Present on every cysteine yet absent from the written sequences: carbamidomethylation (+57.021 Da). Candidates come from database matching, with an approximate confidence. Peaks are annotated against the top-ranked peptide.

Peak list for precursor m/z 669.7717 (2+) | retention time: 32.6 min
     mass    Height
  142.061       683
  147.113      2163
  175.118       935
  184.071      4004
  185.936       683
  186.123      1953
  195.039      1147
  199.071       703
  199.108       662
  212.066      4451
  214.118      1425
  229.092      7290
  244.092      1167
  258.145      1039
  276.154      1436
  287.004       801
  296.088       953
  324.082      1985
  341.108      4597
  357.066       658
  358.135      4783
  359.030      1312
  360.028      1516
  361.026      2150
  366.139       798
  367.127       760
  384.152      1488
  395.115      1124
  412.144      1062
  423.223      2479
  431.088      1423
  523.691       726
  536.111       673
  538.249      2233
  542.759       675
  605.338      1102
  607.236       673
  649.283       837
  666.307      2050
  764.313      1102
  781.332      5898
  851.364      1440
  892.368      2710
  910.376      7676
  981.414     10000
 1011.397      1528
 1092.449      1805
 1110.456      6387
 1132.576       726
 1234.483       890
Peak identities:
| m/z | ion |
|---|---|
| 981.41 | y8 |
| 910.38 | y7 |
| 229.09 | b2 |
| 1110.46 | y9 |
| 781.33 | y6 |
| 358.14 | b3 |
| 341.11 | b3-NH3 |
| 212.07 | b2-NH3 |
| 892.37 | y7-H2O |
| 423.22 | y3 |
| 538.25 | y4 |
| 147.11 | y1 |
| 666.31 | y5 |
| 1092.45 | y9-H2O |
| 276.15 | y2 |
| 244.09 | internal-NE |
| 764.31 | y6-NH3 |
| 412.14 | b4-NH3 |
| 258.15 | y2-H2O |
| 649.28 | y5-NH3 |
Potential peptides:
#1 NNEAEDQDFEK (secure)
Elemental formula: C54H79N15O25 | Theoretical neutral mass: 1337.5372 Da | Explained intensity: 67% | Cleavages seen: 9 of 10 | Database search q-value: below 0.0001 | Precursor neutral mass: 1337.529 Da

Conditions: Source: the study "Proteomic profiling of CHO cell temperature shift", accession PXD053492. Taxon: Cricetulus griseus. Sample conditions: strain: CHO-K1 (monoclonal antibody producing); material: cells; medium: SFM-II; treatment: temperature shift to 31 °C. The protease used was trypsin. Data were collected with HCD fragmentation on Orbitrap Eclipse.